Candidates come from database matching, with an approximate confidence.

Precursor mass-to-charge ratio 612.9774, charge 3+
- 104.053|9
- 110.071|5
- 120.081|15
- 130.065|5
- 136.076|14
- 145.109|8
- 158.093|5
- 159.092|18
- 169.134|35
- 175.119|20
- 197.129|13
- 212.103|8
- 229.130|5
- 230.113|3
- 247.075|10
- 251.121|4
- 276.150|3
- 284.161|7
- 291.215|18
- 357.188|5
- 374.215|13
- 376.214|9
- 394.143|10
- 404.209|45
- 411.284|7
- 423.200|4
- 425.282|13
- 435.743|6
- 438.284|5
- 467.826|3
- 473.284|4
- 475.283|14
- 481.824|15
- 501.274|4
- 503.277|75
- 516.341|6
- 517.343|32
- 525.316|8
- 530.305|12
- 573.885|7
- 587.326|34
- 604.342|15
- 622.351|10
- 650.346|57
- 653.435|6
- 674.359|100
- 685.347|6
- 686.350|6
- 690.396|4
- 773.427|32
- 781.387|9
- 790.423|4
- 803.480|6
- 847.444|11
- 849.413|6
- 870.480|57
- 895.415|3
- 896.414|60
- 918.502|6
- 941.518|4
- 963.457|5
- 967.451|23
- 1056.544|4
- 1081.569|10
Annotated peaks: 674.359 -> y8 | 503.277 -> b4 | 896.414 -> b7 | 650.346 -> b5 | 870.480 -> y10 | 404.209 -> b3 | 169.134 -> internal-PV-CO | 587.326 -> y7 | 773.427 -> y9 | 967.451 -> b8 | 175.119 -> y1 | 120.081 -> immonium F | 475.283 -> a4 | 197.129 -> internal-PV | 374.215 -> y4 | 530.305 -> y6 | 247.075 -> internal-MD | 622.351 -> a5 | 394.143 -> internal-FMD | 104.053 -> immonium M | 376.214 -> a3 | 781.387 -> b6 | 145.109 -> cleaved tag | 284.161 -> internal-PVS | 435.743 -> y10(2+) | 158.093 -> y1-NH3 | 229.130 -> y2-NH3 | 357.188 -> y4-NH3 | 941.518 -> y11 | 1056.544 -> y12 | 473.284 -> y5 | 276.150 -> b1
Assignment: [+144.1021]-MGAVFMDAPVSGGVGAAR (0.99)
Monoisotopic mass: 1835.9144 Da
Error: -2.2 ppm
Intensity explained: 73%
Bond coverage: 14 of 17
Source protein: 3-hydroxyisobutyrate dehydrogenase, mitochondrial (Hibadh, Q99L13)
Species: Mus musculus

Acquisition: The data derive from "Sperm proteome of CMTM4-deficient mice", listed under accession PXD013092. Source species: Mus musculus. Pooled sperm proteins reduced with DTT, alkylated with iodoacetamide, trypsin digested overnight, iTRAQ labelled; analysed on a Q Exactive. Experimental condition: material: sperm; itraq mix: Cmtm4 knockout and wild type. Proteolysis: trypsin. Mass spectrometer used: Q Exactive.